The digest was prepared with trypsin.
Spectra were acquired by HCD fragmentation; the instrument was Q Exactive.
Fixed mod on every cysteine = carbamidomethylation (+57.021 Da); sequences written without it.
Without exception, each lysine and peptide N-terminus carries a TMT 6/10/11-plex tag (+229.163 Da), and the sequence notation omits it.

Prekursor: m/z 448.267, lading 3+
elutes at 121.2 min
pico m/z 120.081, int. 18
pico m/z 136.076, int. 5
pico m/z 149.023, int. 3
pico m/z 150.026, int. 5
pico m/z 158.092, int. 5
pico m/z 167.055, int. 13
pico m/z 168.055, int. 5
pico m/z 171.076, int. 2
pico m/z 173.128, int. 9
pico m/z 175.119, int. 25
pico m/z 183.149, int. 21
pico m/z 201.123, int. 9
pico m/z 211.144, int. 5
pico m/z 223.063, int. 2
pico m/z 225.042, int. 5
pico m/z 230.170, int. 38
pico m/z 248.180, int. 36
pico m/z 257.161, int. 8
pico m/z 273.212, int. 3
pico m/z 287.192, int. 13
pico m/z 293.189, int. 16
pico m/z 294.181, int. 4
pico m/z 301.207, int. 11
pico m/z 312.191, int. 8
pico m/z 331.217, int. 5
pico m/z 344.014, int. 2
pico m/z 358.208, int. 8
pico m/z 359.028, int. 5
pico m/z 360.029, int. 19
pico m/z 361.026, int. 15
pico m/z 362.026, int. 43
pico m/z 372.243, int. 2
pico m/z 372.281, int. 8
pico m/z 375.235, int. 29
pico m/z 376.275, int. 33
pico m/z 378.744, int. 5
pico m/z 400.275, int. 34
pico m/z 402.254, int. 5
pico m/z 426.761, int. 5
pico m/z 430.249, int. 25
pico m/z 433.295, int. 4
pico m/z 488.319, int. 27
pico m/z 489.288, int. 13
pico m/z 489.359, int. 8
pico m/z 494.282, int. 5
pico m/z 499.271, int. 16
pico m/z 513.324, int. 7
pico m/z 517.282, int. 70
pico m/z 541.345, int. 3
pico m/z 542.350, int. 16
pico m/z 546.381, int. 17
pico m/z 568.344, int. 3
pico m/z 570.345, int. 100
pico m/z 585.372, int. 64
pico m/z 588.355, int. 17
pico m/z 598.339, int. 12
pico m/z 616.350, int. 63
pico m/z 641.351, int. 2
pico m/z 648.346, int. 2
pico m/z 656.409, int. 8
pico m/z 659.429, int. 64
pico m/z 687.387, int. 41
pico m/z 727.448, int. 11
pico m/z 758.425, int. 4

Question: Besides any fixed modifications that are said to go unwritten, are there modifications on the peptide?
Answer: No, there is none to report.

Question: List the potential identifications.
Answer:
#1 AESVAAPITVR, probability 0.99

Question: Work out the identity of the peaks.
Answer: b3 517.282; y5 585.372; b4 616.350; b5 687.387; intact tag 230.170; y3 375.235; y4 488.319; b2 430.249; y1 175.119; int(PI-CO) 183.149; a4 588.355; b3-H2O 499.271; y5 2+ 293.189; a3 489.288; b4-H2O 598.339; b1 301.207; y7 727.448; int(TV) 201.123; int(TV-CO) 173.128; y3-NH3 358.208; y2-NH3 257.161; y6 656.409; int(PIT) 312.191; int(PI) 211.144; a2 402.254; y1-NH3 158.092; b6 758.425; int(PIT-H2O) 294.181; y5-NH3 568.344; a1 273.212

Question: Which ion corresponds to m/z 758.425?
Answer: m/z 758.425 corresponds to b6, i.e. the first 6 residues (AESVAA), charge 1+.

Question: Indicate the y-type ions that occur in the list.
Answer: y1, y3, y4, y5, y6 and y7.

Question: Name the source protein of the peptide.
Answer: Ubiquitin carboxyl-terminal hydrolase 47 (USP47, Q96K76), residues 725 to 735.